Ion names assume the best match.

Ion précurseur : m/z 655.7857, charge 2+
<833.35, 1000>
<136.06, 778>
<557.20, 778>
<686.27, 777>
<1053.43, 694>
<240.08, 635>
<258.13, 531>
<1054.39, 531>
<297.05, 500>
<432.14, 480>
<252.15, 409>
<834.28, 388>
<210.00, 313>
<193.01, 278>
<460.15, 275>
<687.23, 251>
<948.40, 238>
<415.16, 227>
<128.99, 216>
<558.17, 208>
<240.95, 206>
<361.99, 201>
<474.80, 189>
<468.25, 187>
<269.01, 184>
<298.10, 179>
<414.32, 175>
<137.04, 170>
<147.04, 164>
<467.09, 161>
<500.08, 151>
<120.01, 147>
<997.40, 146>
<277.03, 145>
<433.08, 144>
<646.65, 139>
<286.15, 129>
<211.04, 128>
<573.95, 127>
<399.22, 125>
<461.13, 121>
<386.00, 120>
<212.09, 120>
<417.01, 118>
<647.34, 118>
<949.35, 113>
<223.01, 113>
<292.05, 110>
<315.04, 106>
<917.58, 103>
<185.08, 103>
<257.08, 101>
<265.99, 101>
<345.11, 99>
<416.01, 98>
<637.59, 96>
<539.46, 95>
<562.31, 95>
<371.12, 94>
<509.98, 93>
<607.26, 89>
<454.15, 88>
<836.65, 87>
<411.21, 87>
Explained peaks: 120.01 is imm F, 136.06 is imm Y, 185.08 is y1, 240.08 is b2-H2O, 258.13 is b2, 297.05 is b3-H2O, 315.04 is b3, 460.15 is b4-H2O, 500.08 is y4, 557.20 is y5, 558.17 is y5 isotope, 607.26 is b5-H2O, 646.65 is precursor-H2O++, 686.27 is y6, 687.23 is y6 isotope, 833.35 is y7, 834.28 is y7 isotope, 1053.43 is y9, 1054.39 is y9 isotope
Peptide call: EQGYFEGNNSR(+10), 0.99
Chemical formula: C48[13C]6H77N13[15N]4O21; Theoretical neutral mass: 1309.5563 Da; Mass error: +0.4 ppm; Bond coverage: 7 of 10; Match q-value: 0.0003; From protein: Mitochondrial inner membrane m-AAA protease component YTA12 (YTA12, P40341); Observed mass: 1309.557 Da

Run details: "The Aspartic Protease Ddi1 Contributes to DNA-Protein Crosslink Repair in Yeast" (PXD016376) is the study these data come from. Organism: Saccharomyces cerevisiae. Recorded for this sample: material: chromatin fraction. Peptides were produced with trypsin as the protease. Instrument = Orbitrap Fusion; fragmentation = HCD. Expect fragment mass errors of up to 0.5 m/z.